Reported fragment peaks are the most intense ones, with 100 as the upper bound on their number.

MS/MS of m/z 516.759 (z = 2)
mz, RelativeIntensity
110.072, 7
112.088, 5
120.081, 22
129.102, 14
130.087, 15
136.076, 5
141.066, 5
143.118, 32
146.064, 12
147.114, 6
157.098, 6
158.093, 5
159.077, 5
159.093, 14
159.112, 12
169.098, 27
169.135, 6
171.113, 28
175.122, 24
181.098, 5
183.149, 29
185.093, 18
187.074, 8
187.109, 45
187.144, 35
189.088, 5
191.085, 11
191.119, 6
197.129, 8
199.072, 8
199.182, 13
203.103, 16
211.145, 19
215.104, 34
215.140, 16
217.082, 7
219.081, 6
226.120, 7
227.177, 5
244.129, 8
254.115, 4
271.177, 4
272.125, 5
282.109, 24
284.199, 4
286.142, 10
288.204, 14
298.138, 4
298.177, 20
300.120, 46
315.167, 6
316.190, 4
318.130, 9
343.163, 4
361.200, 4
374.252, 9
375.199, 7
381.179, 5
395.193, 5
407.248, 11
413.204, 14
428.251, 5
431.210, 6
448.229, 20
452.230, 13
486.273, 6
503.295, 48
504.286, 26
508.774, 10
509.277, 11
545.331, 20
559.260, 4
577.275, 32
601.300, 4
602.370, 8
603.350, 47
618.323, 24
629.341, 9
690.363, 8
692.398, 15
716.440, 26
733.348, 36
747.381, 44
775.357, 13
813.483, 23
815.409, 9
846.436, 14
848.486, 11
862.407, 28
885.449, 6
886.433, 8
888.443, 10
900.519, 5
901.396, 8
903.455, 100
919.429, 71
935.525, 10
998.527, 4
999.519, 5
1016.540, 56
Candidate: LGDGLESWR
Posterior probability: 0.99
Modifications: none
Monoisotopic mass: 1031.5036 Da
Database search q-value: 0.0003
Neutral mass: 1031.503 Da
Ion assignments: {"y_8": 919.43, "y_6": 747.38, "a_2": 143.12, "y_4": 577.28, "b_2": 171.11, "y_7": 862.41, "y_1": 175.12, "y_3": 448.23, "imm. W": 159.09, "b_3": 286.14, "y_5": 690.36, "a_4": 315.17, "y_3-NH3": 431.21, "imm. R-NH3": 112.09, "y_1-NH3": 158.09, "y_4-H2O": 559.26, "b_4": 343.16, "y_2": 361.20}
Probably co-isolated: VDTTILGLDDERAK, 3+, precursor 515.94. Ions: y_1 147.11, b_2 215.10, y_3 374.25, y_4 503.30, y_5 618.32, y_6 733.35, y_7 846.44, y_8 903.46, y_9 1016.54

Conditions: Biological source: Triticum aestivum. Experimental condition: material: protoplasts; genotype: transient expression of TaSGT1-GFP; treatment: bait TaSGT1-GFP; time: 16 h after transfection; extract: immunoprecipitation eluate. The digesting enzyme was trypsin. Frag. method: HCD.